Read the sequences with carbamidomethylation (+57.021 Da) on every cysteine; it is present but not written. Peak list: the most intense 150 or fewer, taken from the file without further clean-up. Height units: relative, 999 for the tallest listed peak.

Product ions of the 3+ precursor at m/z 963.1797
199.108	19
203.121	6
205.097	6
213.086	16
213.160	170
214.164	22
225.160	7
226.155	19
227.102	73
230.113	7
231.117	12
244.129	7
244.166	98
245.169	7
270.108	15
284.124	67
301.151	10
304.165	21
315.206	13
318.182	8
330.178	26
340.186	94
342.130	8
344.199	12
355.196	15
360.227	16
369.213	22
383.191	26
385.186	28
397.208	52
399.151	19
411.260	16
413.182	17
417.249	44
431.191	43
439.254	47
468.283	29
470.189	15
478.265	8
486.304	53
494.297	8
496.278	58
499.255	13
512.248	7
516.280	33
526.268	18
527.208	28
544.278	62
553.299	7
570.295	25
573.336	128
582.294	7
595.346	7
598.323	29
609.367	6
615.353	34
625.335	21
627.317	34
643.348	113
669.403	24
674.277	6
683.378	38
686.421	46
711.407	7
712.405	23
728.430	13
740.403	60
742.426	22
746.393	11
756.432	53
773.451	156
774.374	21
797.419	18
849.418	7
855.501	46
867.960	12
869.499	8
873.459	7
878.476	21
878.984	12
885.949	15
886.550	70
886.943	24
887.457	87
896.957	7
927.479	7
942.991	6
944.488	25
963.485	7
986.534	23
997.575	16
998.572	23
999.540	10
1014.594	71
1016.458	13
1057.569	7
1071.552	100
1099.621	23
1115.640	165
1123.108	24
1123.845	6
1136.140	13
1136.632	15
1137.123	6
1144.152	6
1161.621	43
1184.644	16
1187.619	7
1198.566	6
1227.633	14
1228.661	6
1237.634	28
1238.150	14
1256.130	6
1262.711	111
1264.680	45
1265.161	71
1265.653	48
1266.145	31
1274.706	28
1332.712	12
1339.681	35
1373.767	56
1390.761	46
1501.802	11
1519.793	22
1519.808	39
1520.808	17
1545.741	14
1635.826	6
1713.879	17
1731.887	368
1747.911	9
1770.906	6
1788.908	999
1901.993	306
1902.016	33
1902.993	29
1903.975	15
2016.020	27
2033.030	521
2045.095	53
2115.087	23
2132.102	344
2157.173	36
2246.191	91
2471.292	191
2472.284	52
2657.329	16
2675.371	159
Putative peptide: VIFGPELVMLGPDEQFTQLSISGGKPK (prob. 0.99)
Theoretical neutral mass: 2886.5201 Da
Error: -1.0 ppm
Explained intensity: 73%
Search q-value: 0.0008
Order not fixed by the main ion series: V1-I2, P12-D13, Q18-L19, G23-K25, P26-K27
Ion assignments:
199.11 → internal PE-CO
203.12 → internal VM-CO
205.10 → internal FG
213.09 → internal PD
213.16 → b2
214.16 → b2 M+1
226.16 → y2-H2O
227.10 → internal PE
230.11 → internal TQ
231.12 → internal VM
244.17 → y2
245.17 → y2 M+1
270.11 → internal GPD
284.12 → internal GPE
318.18 → internal IFG
330.18 → internal SGGK
340.19 → internal PEL
342.13 → internal PDE
344.20 → internal LVM
360.23 → b3
383.19 → internal LGPD
397.21 → internal GPEL
399.15 → internal GPDE
417.25 → b4
431.19 → internal FGPE
439.25 → internal PELV
470.19 → internal PDEQ
486.30 → y5
570.30 → internal PELVM
573.34 → y6
615.35 → a6
625.34 → b6-H2O
643.35 → b6
683.38 → internal PELVML
686.42 → y7
728.43 → a7
756.43 → b7
773.45 → y8
855.50 → b8
869.50 → y9-NH3
885.95 → y17-H2O^2
942.99 → y18-NH3^2
986.53 → b9
997.58 → y10-NH3
1014.59 → y10
1099.62 → b10
1115.64 → y11
1123.11 → y21^2
1187.62 → y22^2
1227.63 → y23-NH3^2
1256.13 → y24-NH3^2
1262.71 → y12
1390.76 → y13
1501.80 → y14-H2O
1519.81 → y14
1520.81 → y14 M+1
1713.88 → y16-H2O
1731.89 → y16
1770.91 → y17-H2O
1788.91 → y17
1901.99 → y18
1902.99 → y18 M+1
2016.02 → y19-NH3
2033.03 → y19
2115.09 → b19
2132.10 → y20
2471.29 → y23
2472.28 → y23 M+1
2675.37 → y25

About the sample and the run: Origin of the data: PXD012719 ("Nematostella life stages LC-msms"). Taxon: Nematostella vectensis. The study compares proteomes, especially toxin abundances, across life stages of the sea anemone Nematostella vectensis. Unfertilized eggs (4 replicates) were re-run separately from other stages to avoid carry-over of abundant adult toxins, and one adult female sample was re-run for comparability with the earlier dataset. Proteolytic enzyme: trypsin. For these measurements the instrument was Q Exactive. These are deconvoluted peaks, so an ion of higher charge, the precursor included, can appear at its 1+ m/z.